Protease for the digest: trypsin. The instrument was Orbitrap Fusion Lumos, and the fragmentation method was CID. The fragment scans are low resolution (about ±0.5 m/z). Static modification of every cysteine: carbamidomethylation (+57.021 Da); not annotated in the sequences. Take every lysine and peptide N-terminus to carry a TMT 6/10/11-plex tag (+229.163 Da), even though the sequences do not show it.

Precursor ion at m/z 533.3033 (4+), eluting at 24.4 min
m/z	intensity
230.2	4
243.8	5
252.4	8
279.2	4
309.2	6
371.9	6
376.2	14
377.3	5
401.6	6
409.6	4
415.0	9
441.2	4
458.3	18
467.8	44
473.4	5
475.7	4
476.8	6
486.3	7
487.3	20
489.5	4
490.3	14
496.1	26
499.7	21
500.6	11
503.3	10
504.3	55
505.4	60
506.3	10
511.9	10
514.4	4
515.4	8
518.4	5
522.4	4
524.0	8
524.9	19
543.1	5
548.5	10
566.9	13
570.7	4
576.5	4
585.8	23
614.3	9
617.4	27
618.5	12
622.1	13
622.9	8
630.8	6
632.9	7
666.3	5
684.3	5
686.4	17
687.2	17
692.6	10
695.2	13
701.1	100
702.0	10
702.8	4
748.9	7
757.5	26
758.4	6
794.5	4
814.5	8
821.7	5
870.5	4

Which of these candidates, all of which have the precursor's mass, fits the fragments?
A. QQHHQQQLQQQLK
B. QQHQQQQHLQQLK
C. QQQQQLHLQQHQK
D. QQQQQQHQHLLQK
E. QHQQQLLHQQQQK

Choose D, QQQQQQHQHLLQK. b and y ions matched to peaks: 14 for A, 13 for B, 14 for C, 19 for D and 11 for E.

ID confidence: 0.99
Identified fragments:
376.2  y1
377.3  y1+i
458.3  a2
467.8  b9³⁺
487.3  y2-NH3
504.3  y2
505.4  b10³⁺
566.9  y7²⁺
585.8  b12³⁺
614.3  b3
617.4  y3
618.5  y3+i
695.2  y9²⁺
701.1  b9²⁺
757.5  b10²⁺
870.5  b5